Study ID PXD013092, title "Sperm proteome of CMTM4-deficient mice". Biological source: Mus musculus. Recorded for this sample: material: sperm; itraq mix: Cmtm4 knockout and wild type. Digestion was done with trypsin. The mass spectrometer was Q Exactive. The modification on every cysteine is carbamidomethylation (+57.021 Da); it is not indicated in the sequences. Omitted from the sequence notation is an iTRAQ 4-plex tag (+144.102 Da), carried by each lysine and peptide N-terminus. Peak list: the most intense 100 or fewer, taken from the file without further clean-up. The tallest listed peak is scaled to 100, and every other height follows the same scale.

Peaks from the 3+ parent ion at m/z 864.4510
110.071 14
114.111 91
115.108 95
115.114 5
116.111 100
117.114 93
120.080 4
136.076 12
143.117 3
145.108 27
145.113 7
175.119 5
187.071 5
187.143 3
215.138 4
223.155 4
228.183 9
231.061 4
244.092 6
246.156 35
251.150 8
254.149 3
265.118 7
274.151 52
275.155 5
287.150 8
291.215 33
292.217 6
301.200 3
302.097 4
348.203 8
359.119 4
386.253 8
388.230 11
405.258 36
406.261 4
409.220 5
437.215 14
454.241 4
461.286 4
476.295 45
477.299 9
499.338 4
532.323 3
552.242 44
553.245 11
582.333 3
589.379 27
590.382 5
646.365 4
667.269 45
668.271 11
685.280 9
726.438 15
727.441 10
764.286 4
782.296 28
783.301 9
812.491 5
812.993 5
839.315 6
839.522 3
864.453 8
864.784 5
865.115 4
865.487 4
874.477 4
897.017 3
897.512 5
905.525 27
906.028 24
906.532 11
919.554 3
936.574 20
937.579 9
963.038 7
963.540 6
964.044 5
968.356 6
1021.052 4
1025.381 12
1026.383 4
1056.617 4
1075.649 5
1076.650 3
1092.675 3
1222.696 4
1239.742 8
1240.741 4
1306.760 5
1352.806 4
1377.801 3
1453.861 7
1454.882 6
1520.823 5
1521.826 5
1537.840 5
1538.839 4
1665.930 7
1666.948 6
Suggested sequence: EYDDN(+0.98)GEGITIFRPLHLANK - very high, 99%
PTMs: deamidation on N5 | Chemical formula: C110[13C]6H179N29[15N]2O36 | Monoisotopic mass: 2590.3271 Da | Bond coverage: 17 of 19 | From protein: Protein disulfide-isomerase A3 (Pdia3, P27773) | Location: 195-214 | Protein's organism: Mus musculus | Measured neutral mass: 2590.331 Da
Ions assigned:
- imm H, 110.071
- tag reporter, 114.111
- tag reporter, 115.108
- tag reporter, 115.114
- tag reporter, 116.111
- tag reporter, 117.114
- imm F, 120.080
- imm Y, 136.076
- tag ion, 145.108
- int GE, 187.071
- int IT-CO, 187.143
- int IT, 215.138
- int LH-CO, 223.155
- int DD, 231.061
- int GEG, 244.092
- a1, 246.156
- int LH, 251.150
- b1, 274.151
- b1 isotope, 275.155
- y1, 291.215
- y1 isotope, 292.217
- int N(+0.98)GE, 302.097
- int PLH, 348.203
- int N(+0.98)GEG, 359.119
- y2-NH3, 388.230
- y2, 405.258
- y2 isotope, 406.261
- a2, 409.220
- b2, 437.215
- int PLHL, 461.286
- y3, 476.295
- y3 isotope, 477.299
- int PLHLA, 532.323
- b3, 552.242
- b3 isotope, 553.245
- y4, 589.379
- y4 isotope, 590.382
- int PLHLAN, 646.365
- b4, 667.269
- b4 isotope, 668.271
- y5, 726.438
- y5 isotope, 727.441
- b5-H2O, 764.286
- b5, 782.296
- b5 isotope, 783.301
- y13^2, 812.491
- y13^2 isotope, 812.993
- b6, 839.315
- y6, 839.522
- p^3, 864.453
- p^3 isotope, 864.784
- p^3 2nd isotope, 865.115
- y15-NH3^2, 897.017
- y15-NH3^2 isotope, 897.512
- y15^2, 905.525
- y15^2 isotope, 906.028
- y15^2 2nd isotope, 906.532
- y7-NH3, 919.554
- y7, 936.574
- y7 isotope, 937.579
- y16^2, 963.038
- y16^2 isotope, 963.540
- y16^2 2nd isotope, 964.044
- b7, 968.356
- b8, 1025.381
- b8 isotope, 1026.383
- y8-NH3, 1075.649
- y8-NH3 isotope, 1076.650
- y8, 1092.675
- y9, 1239.742
- y9 isotope, 1240.741